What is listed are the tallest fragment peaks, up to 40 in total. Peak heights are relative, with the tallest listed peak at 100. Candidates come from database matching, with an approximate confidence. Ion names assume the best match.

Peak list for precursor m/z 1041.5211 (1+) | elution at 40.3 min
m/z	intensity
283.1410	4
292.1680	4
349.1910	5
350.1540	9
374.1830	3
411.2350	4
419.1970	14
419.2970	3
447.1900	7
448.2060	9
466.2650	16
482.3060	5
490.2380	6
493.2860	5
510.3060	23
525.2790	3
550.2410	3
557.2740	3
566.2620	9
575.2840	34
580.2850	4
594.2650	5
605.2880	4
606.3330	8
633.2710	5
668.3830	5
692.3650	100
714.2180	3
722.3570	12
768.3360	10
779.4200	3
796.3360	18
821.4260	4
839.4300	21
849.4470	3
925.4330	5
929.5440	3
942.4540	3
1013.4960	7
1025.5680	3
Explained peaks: 466.2650 y4, 692.3650 y6 +PE, 839.4300 y7 +F, 350.1540 b3 +AMF, 633.2710 b6 +PEG, 796.3360 b7 +Y, 821.4260 y7-18, 768.3360 a7, 292.1680 internal-YK, 349.1910 internal-GYK, 447.1900 internal-PEGY, 575.2840 internal-PEGYK
ID: AMFPEGYKV
Certainty: high
Precursor mass error: +13.2 ppm | Backbone bonds with an ion: 5 of 8 | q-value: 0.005 | Species: Homo sapiens | Order not shown by the fragments: A1-M2, P4-E5, K8-V9

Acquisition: Material from Homo sapiens was analysed. Experimental condition: material: pancreatic islets; clinical group: non-diabetic donor; treatment: none (untreated); extract: HLA class I-bound peptides (W6/32 immunoprecipitation). Protease digestion: not performed. Instrument used: timsTOF SCP.